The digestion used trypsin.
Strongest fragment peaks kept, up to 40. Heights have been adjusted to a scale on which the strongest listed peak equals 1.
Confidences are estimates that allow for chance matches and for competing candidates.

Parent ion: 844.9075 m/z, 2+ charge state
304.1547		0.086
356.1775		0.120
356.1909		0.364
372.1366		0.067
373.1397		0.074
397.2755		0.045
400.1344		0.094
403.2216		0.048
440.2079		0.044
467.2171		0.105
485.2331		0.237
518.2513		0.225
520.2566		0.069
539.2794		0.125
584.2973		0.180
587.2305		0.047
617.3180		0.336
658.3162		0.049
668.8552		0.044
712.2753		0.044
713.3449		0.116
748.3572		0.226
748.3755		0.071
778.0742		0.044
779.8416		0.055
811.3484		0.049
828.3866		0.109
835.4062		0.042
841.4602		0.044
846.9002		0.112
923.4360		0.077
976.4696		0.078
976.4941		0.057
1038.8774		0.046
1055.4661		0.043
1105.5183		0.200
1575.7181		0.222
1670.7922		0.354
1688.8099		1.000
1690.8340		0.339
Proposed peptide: (+57.02)-LQGEVEDLMVDVER (70%)
Assignments:
ion	m/z
y2+	304.1547
b3+	356.1909
y3+	403.2216
b4-H2O+	467.2171
b4+	485.2331
y4+	518.2513
b5+	584.2973
y5+	617.3180
y11-H2O++	658.3162
b6+	713.3449
y6+	748.3572
b7-NH3+	811.3484
b7+	828.3866
b8-H2O+	923.4360
y8+	976.4696
b9-NH3+	1055.4661
y9+	1105.5183
precursor+	1688.8099